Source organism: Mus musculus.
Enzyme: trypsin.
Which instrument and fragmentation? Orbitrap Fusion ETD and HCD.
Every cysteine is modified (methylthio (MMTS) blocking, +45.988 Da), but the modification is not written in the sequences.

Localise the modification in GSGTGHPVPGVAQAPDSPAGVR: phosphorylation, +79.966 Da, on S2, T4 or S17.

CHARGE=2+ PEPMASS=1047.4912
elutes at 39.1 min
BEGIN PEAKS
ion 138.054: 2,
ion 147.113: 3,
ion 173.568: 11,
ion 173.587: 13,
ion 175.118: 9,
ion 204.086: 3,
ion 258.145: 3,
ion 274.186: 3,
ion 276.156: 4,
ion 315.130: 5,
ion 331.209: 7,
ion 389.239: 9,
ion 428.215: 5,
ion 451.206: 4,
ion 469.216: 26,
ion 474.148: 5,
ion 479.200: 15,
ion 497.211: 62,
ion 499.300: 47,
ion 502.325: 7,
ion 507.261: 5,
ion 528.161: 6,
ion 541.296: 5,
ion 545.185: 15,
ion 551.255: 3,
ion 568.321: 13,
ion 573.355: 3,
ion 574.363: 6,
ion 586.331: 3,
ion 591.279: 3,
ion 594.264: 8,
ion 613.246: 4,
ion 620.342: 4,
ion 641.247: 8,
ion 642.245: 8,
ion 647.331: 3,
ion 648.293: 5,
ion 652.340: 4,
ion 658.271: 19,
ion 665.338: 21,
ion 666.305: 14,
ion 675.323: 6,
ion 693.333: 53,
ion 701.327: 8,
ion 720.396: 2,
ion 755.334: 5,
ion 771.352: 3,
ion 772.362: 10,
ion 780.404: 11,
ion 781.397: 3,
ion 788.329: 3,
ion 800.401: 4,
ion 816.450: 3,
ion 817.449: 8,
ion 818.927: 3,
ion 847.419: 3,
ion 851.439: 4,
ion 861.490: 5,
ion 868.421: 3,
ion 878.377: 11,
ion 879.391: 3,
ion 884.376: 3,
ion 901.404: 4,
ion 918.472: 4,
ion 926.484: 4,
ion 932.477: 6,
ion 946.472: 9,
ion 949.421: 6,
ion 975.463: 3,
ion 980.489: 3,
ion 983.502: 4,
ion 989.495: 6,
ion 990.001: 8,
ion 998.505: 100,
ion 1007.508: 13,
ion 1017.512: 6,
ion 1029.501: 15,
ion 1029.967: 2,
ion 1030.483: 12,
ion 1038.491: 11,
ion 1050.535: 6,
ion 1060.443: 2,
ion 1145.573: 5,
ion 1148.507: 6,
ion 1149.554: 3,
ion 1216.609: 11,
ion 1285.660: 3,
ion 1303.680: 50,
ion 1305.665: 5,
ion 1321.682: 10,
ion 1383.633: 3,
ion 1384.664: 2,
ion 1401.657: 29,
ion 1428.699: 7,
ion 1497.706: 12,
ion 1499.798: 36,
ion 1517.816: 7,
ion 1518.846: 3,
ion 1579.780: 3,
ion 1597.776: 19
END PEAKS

For b6 at 497.211, b8 at 693.333 and y14 at 1401.657, S17 gives a match and placement on T4 gives none. Evidence: b6 at 497.211, b8 at 693.333 and y14 at 1401.657. Fits S17. Does not fit S2. The modification lies on S17, hence GSGTGHPVPGVAQAPDS(ph)PAGVR.

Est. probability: 99%
Peak assignments: prec-H3PO4++ (998.505); b6 (497.211); b8 (693.333); y14-H3PO4 (1303.680); y5 (499.300); y16-H3PO4 (1499.798); y14 (1401.657); a6 (469.216); a8 (665.338); y16 (1597.776); b6-H2O (479.200); y6 (666.305); y6-H3PO4 (568.321); b17-H3PO4 (1497.706); y8-H3PO4 (780.404); b14 (1216.609); y8 (878.377); prec-H2O++ (1038.491); b11 (946.472); y1 (175.118); b7 (594.264); y14++ (701.327); b16 (1428.699); y3 (331.209); b8-H2O (675.323); y11-H3PO4 (1050.535); b12 (1017.512); y11 (1148.507); y9 (949.421); b13 (1145.573); y6-H2O (648.293); y14-H3PO4++ (652.340); y9-H3PO4 (851.439); y20-H3PO4++ (926.484); y2 (274.186); y14-H2O (1383.633); y20++ (975.463); y17-H3PO4++ (818.927); y16-H2O (1579.780); y10-NH3 (1060.443)